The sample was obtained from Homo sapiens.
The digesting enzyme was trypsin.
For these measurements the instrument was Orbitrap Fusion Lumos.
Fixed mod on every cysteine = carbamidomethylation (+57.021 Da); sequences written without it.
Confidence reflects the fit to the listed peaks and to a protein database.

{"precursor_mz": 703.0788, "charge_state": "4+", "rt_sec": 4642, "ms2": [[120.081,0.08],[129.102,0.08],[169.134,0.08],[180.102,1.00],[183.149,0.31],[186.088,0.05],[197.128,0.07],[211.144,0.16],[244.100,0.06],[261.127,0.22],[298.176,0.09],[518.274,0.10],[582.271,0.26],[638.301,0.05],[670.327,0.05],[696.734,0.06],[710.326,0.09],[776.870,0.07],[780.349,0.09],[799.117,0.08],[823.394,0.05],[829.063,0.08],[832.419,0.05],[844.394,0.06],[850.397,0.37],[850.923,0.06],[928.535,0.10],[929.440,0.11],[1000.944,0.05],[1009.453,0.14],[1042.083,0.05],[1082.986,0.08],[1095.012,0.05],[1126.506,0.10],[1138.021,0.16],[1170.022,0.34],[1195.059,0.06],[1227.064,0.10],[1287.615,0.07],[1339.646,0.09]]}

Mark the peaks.
582.271: y4, 710.326: y5 +Q, 1287.615: y10, 776.870: y12²⁺ +HQ, 850.397: y13²⁺ +F, 929.440: y15²⁺ +SA, 1009.453: y16²⁺ +C, 1082.986: y17²⁺ +F, 1126.506: y18²⁺ +S, 1170.022: y19²⁺ +S, 780.349: y19³⁺, 261.127: b2 +LM[Oxidation], 518.274: y4-CH4SO, 1000.944: y16-NH3²⁺, 1138.021: y19-CH4SO²⁺, 197.128: b2-CH4SO, 298.176: internal-PLS, 120.081: imm F

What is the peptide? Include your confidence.
LM[Oxidation]PLSSFCSAFHQATYNKQPM[Oxidation]YR (0.98)